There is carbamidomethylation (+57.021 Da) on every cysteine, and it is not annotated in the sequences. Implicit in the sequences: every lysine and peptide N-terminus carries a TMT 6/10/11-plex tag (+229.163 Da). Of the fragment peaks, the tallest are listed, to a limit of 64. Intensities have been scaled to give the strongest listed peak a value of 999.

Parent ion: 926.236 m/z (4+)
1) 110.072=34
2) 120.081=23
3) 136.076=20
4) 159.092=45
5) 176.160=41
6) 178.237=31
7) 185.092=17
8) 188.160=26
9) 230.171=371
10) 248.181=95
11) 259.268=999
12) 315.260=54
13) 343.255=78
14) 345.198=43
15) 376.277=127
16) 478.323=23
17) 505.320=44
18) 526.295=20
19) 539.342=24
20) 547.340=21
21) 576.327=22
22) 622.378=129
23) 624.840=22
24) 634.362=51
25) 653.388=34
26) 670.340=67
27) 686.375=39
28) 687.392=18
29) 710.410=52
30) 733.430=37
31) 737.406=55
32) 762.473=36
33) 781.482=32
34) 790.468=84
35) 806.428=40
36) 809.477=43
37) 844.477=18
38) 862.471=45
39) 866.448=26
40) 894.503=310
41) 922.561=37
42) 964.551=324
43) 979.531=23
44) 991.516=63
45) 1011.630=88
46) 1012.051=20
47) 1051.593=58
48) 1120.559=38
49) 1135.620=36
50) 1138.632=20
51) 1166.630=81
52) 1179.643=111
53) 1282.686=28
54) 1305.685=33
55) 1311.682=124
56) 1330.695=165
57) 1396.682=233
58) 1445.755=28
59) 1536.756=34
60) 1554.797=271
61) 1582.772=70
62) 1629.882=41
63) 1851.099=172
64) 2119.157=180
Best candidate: DKFDSQCGWPSFTKPIEEEVEEK - 99%
Modifications: only the fixed ones; Chemical formula: C155[13C]16H261N33[15N]4O51S; Theoretical neutral mass: 3700.9106 Da; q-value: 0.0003; Measured neutral mass: 3700.915 Da; Residues whose order the peaks leave open: K2-D4, G8-W9, S11-T13, P15-I16
Annotated peaks:
1) 110.072=34 "?"
2) 120.081=23 "Imm-F"
3) 136.076=20 "?"
4) 159.092=45 "Imm-W"
5) 176.160=41 "?"
6) 178.237=31 "?"
7) 185.092=17 "?"
8) 188.160=26 "?"
9) 230.171=371 "whole tag"
10) 248.181=95 "?"
11) 259.268=999 "?"
12) 315.260=54 "?"
13) 343.255=78 "?"
14) 345.198=43 "b1"
15) 376.277=127 "y1"
16) 478.323=23 "?"
17) 505.320=44 "y2"
18) 526.295=20 "b5(2+)"
19) 539.342=24 "?"
20) 547.340=21 "?"
21) 576.327=22 "?"
22) 622.378=129 "?"
23) 624.840=22 "?"
24) 634.362=51 "y3"
25) 653.388=34 "?"
26) 670.340=67 "b7(2+)"
27) 686.375=39 "?"
28) 687.392=18 "?"
29) 710.410=52 "?"
30) 733.430=37 "y4"
31) 737.406=55 "?"
32) 762.473=36 "?"
33) 781.482=32 "?"
34) 790.468=84 "internal PSFTK"
35) 806.428=40 "?"
36) 809.477=43 "?"
37) 844.477=18 "y10(2+)"
38) 862.471=45 "y5"
39) 866.448=26 "?"
40) 894.503=310 "?"
41) 922.561=37 "?"
42) 964.551=324 "b4"
43) 979.531=23 "?"
44) 991.516=63 "y6"
45) 1011.630=88 "?"
46) 1012.051=20 "y13(2+)"
47) 1051.593=58 "b5"
48) 1120.559=38 "y7"
49) 1135.620=36 "?"
50) 1138.632=20 "?"
51) 1166.630=81 "?"
52) 1179.643=111 "b6"
53) 1282.686=28 "b16-H2O(2+)"
54) 1305.685=33 "?"
55) 1311.682=124 "?"
56) 1330.695=165 "y9"
57) 1396.682=233 "?"
58) 1445.755=28 "?"
59) 1536.756=34 "?"
60) 1554.797=271 "?"
61) 1582.772=70 "b9"
62) 1629.882=41 "?"
63) 1851.099=172 "?"
64) 2119.157=180 "?"

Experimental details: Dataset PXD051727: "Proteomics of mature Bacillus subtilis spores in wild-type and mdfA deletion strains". The sample material stems from Bacillus subtilis PY79. The study asks how metabolic differentiation during sporulation, which depends on the mdfA (yjbA) gene, affects the proteome of mature Bacillus subtilis spores. Wild-type and mdfA deletion spores were labelled with two TMT10plex tags (129C and 130N), combined, and split into eight high-pH reversed-phase fractions. The sample: strain: PY79; material: mature spores; extract: high pH reversed-phase peptide fraction; fraction: 5. Proteolysis was carried out with trypsin. Instrument used: Orbitrap Fusion.